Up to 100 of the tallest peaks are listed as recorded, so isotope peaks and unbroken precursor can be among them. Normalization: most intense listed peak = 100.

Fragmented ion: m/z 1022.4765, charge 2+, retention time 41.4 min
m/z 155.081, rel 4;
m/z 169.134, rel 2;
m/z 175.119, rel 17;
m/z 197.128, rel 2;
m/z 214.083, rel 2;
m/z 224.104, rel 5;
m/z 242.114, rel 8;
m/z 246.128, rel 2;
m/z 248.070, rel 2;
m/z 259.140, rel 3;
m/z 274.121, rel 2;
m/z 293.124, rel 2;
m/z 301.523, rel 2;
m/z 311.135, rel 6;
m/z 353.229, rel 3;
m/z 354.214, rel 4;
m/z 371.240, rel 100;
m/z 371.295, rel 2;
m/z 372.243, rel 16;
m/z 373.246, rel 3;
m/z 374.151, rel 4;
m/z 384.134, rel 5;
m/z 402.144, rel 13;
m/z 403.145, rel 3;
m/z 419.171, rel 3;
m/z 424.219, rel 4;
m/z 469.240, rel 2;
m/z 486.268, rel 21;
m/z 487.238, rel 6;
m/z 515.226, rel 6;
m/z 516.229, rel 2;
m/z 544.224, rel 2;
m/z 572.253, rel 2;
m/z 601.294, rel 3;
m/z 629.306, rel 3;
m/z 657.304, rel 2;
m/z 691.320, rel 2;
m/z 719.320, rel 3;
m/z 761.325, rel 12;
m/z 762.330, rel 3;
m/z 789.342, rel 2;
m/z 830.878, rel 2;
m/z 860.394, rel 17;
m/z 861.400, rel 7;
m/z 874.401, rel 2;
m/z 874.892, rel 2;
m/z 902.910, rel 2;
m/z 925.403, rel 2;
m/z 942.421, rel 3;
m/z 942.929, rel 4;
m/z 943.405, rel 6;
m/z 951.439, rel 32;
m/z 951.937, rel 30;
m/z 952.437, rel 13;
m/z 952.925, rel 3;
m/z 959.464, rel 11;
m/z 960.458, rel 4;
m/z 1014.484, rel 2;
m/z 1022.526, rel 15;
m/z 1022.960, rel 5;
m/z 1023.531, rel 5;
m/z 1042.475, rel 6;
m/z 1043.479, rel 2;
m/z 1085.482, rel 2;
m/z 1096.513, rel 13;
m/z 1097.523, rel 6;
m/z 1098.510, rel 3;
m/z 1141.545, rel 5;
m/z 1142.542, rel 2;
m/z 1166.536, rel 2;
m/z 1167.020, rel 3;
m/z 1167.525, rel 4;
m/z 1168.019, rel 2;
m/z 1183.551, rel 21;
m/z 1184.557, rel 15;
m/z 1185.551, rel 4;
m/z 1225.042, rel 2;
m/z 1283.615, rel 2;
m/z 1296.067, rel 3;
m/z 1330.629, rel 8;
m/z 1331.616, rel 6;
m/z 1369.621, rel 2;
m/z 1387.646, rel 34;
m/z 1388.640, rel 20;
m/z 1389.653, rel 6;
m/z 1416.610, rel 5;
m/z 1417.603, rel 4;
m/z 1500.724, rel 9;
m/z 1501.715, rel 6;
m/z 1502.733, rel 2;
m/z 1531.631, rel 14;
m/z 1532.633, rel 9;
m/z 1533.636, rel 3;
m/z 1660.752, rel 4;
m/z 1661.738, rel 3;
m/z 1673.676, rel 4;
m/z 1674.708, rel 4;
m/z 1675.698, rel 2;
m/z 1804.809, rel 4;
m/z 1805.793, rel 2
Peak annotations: 175.12 y1, 371.24 y3, 486.27 y4, 601.29 y5, 761.33 y6, 860.39 y7, 959.46 y8, 1096.51 y9, 1183.55 y10, 1330.63 y11, 1387.65 y12, 1500.72 y13, 1660.75 y14, 830.88 y14^2, 874.40 y15^2, 1804.81 y16, 902.91 y16^2, 951.44 y17^2, 544.22 b6, 657.30 b7, 1085.48 b11, 1283.62 b13, 353.23 y3-18, 354.21 y3-17, 469.24 y4-17, 1369.62 y12-18, 1166.54 b12-18, 629.31 a7, 155.08 int. PG, 169.13 int. PV-28, 197.13 int. PV, 224.10 int. PGS-18, 242.11 int. PGS, 246.13 int. C[+57.0215]I-28, 248.07 int. SC[+57.0215], 274.12 int. C[+57.0215]I, 402.14 int. PGSC[+57.0215], 515.23 int. PGSC[+57.0215]I, 572.25 int. PGSC[+57.0215]IG, 372.24 y3+i, 373.25 y3+2i, 403.15 int. PGSC[+57.0215]+i, 516.23 int. PGSC[+57.0215]I+i, 762.33 y6+i, 861.40 y7+i, 951.94 y17^2+i, 952.44 y17^2+2i, 1097.52 y9+i, 1184.56 y10+i, 1185.55 y10+2i, 1388.64 y12+i, 1389.65 y12+2i, 1501.72 y13+i
Sequence: AAPGSC[+57.0215]IGFSHVVC[+57.0215]DDPVR
Certainty: 99%
Mods: carbamidomethylation on C6 and carbamidomethylation on C14
Elemental formula: C86H134N26O28S2
Monoisotopic mass: 2042.9302 Da
Error: +4.0 ppm
Bond coverage: 16 of 18
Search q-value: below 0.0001

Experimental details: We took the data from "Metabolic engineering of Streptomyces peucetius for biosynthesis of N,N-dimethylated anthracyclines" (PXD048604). The sample comes from Streptomyces peucetius subsp. caesius. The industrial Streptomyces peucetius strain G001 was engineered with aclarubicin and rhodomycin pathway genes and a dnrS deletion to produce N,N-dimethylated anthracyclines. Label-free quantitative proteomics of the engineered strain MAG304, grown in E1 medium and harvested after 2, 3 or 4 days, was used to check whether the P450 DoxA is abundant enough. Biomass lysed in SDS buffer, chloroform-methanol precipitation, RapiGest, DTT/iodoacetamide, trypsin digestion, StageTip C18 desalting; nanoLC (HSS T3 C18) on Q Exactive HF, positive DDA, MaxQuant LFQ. Protease for the digest: trypsin. MS2 spectra: HCD, acquired on Q Exactive HF.